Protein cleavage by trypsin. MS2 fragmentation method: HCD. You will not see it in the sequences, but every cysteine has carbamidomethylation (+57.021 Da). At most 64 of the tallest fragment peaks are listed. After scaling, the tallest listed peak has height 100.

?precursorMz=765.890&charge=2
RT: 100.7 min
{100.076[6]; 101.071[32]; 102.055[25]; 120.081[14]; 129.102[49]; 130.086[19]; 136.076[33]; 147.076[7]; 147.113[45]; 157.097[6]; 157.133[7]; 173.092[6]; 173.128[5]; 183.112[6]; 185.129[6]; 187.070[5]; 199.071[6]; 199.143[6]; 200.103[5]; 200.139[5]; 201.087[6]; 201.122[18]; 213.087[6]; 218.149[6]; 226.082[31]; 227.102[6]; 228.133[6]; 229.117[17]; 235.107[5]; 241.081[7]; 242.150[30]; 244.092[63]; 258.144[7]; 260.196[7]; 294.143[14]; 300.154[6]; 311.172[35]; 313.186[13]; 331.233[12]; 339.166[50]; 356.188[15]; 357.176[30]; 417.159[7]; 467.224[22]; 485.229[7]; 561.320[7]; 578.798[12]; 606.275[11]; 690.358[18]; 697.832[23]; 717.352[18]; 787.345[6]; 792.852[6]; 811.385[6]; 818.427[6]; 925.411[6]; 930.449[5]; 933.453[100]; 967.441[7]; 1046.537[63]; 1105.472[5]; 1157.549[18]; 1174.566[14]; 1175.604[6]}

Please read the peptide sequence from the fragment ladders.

The precursor at m/z 765.890 with charge 2+ has a neutral mass of 1529.765 Da.

y series | from C-terminus | start H2O + H+ (19.018):
y1 147.113: +128.095 = K
y2 260.196: +113.083 = L/I
y3 331.233: +71.037 = A
y5 561.320: +230.087 = a gap that could be E + T
y6 690.358: +129.038 = E
y7 818.427: +128.069 = Q
y8 933.453: +115.026 = a gap consistent with D
y9 1046.537: +113.084 = L/I
MH+ - last y ion: 484.24 = residues not identified by this step

Beginning at a proton (1.007), read the b ions from the N-terminus:
b2 244.092: +243.085 = a gap that could be D + Q, or E + N, or G + W
b3 357.176: +113.084 = L/I
b4 485.229: +128.053 = Q

Putting the steps together: [243.085]LQL[115.026]QE[230.087]ALK. This is not a full sequence. L stands for leucine or isoleucine, which have the same mass.

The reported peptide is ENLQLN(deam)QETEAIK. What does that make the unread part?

Gap 243.085 -> EN (243.086)
Gap 115.026 -> N(deam) (115.027)
Gap 230.087 -> TE (230.090)
Its calculated mass is 1529.757 Da, and the precursor gives 1529.765.

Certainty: 95%
Peak labels: 933.453 (y(8)+), 1046.537 (y(9)+), 244.092 (b(2)+), 339.166 (b(3)-H2O+), 129.102 (y(1)-H2O+), 147.113 (y(1)+), 101.071 (immonium Q), 226.082 (b(2)-H2O+), 357.176 (b(3)+), 242.150 (int. LQ), 102.055 (a(1)+), 467.224 (y(8)++), 130.086 (y(1)-NH3+), 690.358 (y(6)+), 1157.549 (y(10)-NH3+), 201.122 (int. LN(deam)-CO), 229.117 (int. LN(deam)), 578.798 (y(10)-H2O++), 331.233 (y(3)+), 561.320 (y(5)+), 485.229 (b(4)+), 157.133 (int. AI-CO), 260.196 (y(2)+), 228.133 (int. NL), 201.087 (int. EA), 185.129 (int. AI), 818.427 (y(7)+), 173.092 (int. EA-CO), 200.139 (int. NL-CO)